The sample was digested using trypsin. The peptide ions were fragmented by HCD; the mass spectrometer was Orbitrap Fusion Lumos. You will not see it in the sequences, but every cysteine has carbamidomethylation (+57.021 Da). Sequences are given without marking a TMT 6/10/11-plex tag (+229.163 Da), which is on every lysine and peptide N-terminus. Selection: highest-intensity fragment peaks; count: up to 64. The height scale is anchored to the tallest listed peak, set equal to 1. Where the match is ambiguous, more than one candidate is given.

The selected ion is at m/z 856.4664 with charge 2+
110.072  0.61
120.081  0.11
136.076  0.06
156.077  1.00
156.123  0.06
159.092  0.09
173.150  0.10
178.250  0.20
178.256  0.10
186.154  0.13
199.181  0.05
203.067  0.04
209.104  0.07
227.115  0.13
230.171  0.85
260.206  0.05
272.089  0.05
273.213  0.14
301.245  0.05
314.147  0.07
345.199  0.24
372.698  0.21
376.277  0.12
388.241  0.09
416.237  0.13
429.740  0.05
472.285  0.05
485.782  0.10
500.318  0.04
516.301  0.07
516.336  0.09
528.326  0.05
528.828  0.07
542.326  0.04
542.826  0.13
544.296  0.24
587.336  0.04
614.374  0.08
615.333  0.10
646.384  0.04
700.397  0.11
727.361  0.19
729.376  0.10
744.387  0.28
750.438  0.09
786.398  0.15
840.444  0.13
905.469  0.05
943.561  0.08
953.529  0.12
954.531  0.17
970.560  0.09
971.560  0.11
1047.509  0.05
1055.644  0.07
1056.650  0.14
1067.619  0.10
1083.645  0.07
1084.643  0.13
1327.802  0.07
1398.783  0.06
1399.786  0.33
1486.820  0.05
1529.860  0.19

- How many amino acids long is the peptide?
  Number of residues: 13.

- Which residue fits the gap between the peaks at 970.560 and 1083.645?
  The distance between the peaks is 113.085, which fits the residue mass of leucine or isoleucine (L/I), 113.084.

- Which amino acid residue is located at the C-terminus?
  Histidine, H.

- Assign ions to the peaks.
  156.077 y1 | 227.115 y2 | 314.147 y3 | 500.318 b2 | 744.387 b4 | 970.560 b6 | 485.782 b6 2+ | 1083.645 b7 | 542.326 b7 2+ | 1398.783 b10 | 209.104 y2-H2O | 727.361 b4-NH3 | 840.444 b5-NH3 | 953.529 b6-NH3 | 1055.644 a7 | 110.072 imm. H | 230.171 whole tag

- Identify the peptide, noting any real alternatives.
  NREDILLISDSAH - confident